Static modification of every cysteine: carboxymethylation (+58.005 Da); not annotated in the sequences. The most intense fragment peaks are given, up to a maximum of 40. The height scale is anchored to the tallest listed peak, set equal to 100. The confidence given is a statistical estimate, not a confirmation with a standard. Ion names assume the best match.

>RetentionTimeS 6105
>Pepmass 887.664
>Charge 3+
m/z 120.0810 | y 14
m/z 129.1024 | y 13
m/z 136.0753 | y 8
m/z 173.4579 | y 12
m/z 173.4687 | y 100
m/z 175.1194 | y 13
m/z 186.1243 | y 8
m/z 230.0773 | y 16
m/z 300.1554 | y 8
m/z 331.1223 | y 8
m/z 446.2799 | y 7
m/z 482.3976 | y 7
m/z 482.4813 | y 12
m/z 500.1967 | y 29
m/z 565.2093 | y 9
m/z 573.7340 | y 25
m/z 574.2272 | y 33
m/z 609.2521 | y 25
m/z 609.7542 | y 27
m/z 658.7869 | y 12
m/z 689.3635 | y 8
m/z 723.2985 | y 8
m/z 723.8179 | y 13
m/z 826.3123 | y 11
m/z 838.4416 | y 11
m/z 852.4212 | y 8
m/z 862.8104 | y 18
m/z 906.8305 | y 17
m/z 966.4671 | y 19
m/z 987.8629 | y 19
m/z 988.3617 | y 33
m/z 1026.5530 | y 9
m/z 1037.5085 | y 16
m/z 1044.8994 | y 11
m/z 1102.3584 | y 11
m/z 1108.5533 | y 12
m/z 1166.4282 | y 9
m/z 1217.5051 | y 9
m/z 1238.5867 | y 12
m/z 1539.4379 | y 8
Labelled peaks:
* 175.1194 = y(1) +R
* 565.2093 = y(4) +NCD
* 826.3123 = y(6) +NF
* 1102.3584 = y(8) +CD
* 862.8104 = y(13) 2+
* 987.8629 = y(15) 2+ +YS
* 230.0773 = b(2) +DN
* 331.1223 = b(3) +T
* 120.0810 = immonium F
* 136.0753 = immonium Y
* 988.3617 = y(15) 2+ isotope
Potential peptides:
1) DNTNEIYSGKFCECDNFNCDR (prob. 90%)
Modified residues: only the fixed ones; Chemical formula: C107H153N29O45S3; Share of listed intensity explained: 24%; Bond coverage: 8 of 20; Measured neutral mass: 2659.970 Da; Order taken from the database: D1-N2, N4-I6, Y7-S8, G9-E13, C14-D15, N16-F17, N18-D20

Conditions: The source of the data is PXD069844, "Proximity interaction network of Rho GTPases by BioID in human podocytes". Derived from Homo sapiens. BioID proximity labelling in immortalized human podocytes with BirA-tagged RhoA, Rac1 and Cdc42 baits. Baits cover wild-type, nucleotide-free and constitutively active forms to map interactors of each nucleotide state. Sample details: material: immortalized podocytes, streptavidin pulldown; treatment: BioID bait Cdc42; genotype: wild type. The proteins had been digested by trypsin. What were the spectra measured on? Orbitrap Fusion.